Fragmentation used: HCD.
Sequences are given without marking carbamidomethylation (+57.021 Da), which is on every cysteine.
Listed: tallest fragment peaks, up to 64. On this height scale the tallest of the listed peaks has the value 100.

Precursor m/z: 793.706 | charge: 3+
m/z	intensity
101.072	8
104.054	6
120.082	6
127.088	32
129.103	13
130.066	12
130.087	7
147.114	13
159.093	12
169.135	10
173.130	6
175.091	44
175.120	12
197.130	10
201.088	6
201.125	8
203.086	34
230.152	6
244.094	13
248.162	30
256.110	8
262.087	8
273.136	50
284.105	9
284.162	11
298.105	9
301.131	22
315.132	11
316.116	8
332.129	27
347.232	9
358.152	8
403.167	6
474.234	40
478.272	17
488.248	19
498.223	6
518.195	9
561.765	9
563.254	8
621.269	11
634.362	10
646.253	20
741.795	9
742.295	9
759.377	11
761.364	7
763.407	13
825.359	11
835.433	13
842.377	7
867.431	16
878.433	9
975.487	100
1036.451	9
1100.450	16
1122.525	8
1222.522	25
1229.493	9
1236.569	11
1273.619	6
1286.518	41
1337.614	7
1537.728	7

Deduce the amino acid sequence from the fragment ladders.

The precursor at m/z 793.706 with charge 3+ has a neutral mass of 2378.096 Da.

The y-ion series, read from the C-terminus, with a start of 19.018 (water plus a proton):
y1 147.114: +128.096 = K
y2 248.162: +101.048 = T
y3 347.232: +99.070 = V
y4 478.272: +131.040 = M
y(n) 634.362: +156.090 = tentatively R, or G + V, order unknown
y(n) 763.407: +129.045 = E
y(n) 878.433: +115.026 = D
y(n) 975.487: +97.054 = P
y(n) 1122.525: +147.038 = M(+15.99)
y(n) 1236.569: +114.044 = N
y(n) 1337.614: +101.045 = T
y(n) 1537.728: +200.114 = tentatively L/I + S, or T + V, order unknown
Remainder from the last y ion to MH+: 841.38 = residues not identified by this step

Here is the b series, read from the N-terminus and starting from a proton (1.007):
b2 203.086: +202.079 = tentatively A + M, or D + S, or T + T, order unknown
b3 332.129: +129.043 = E
b4 403.167: +71.038 = A
b5 518.195: +115.028 = D
b6 646.253: +128.058 = Q
b8 842.377: +196.124 = tentatively P + V, order unknown

From these steps alone: [202.079 Da]EADQ[196.124 Da][200.114 Da]TNM[Oxidation]PDE[156.090 Da]MVTK.

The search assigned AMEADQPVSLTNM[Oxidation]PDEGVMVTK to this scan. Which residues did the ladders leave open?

202.079 Da is AM, whose residues add up to 202.078.
196.124 Da is PV, whose residues add up to 196.121.
200.114 Da is SL, whose residues add up to 200.116.
156.090 Da is GV, whose residues add up to 156.090.
Peptide mass: 2378.080 Da (calculated).

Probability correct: 0.99
Assignments:
- y1, 147.114
- y2, 248.162
- y3, 347.232
- y4, 478.272
- y6, 634.362
- y7, 763.407
- y8, 878.433
- y9, 975.487
- y9^2, 488.248
- y10, 1122.525
- y10^2, 561.765
- y11, 1236.569
- y12, 1337.614
- y14, 1537.728
- y16^2, 867.431
- b2, 203.086
- b3, 332.129
- b4, 403.167
- b5, 518.195
- b6, 646.253
- b8, 842.377
- y1-18, 129.103
- y1-17, 130.087
- y2-18, 230.152
- y12-64, 1273.619
- y16-64^2, 835.433
- a2, 175.091
- int. PV-28, 169.135
- int. SL-28, 173.130
- int. PV, 197.130
- int. EA, 201.088
- int. SL, 201.125
- int. DQ, 244.094
- int. NM[Oxidation], 262.087
- int. PVS, 284.162
- int. EAD-18, 298.105
- int. ADQ, 315.132
- int. EAD, 316.116
- int. PDEGV, 498.223
- imm(Q), 101.072
- imm(M), 104.054